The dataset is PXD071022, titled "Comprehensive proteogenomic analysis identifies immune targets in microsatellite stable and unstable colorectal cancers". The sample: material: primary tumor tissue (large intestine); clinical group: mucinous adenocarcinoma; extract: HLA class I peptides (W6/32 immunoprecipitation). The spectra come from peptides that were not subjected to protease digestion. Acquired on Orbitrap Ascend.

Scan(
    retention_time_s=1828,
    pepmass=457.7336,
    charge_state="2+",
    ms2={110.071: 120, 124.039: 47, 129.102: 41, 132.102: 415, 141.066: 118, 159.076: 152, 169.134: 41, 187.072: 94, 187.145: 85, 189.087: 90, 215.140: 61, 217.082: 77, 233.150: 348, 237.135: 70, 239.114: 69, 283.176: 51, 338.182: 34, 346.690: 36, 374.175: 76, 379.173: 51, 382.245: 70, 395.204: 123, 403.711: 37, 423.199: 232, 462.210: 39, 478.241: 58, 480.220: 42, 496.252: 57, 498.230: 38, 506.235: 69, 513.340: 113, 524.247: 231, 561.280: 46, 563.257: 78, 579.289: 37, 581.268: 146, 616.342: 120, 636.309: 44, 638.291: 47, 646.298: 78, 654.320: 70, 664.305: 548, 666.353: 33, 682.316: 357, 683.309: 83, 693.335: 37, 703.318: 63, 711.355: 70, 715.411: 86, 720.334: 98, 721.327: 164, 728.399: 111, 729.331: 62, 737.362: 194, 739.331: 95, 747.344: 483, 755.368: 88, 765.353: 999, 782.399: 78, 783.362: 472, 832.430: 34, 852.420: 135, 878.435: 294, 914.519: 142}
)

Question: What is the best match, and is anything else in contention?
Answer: GEVHTGTTI
Confidence: almost certain, 99%
Runners-up: none

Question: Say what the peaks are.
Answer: 132.102 -> y(1), 233.150 -> y(2), 728.399 -> y(7), 187.072 -> b(2), 423.199 -> b(4), 524.247 -> b(5), 581.268 -> b(6), 682.316 -> b(7), 783.362 -> b(8), 215.140 -> y(2)-H2O, 506.235 -> b(5)-H2O, 563.257 -> b(6)-H2O, 664.305 -> b(7)-H2O, 765.353 -> b(8)-H2O, 159.076 -> a(2), 395.204 -> a(4), 496.252 -> a(5), 654.320 -> a(7), 755.368 -> a(8), 237.135 -> internal VH, 239.114 -> internal HT, 338.182 -> internal VHT, 110.071 -> imm. H

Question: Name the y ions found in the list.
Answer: y1, y2 and y7.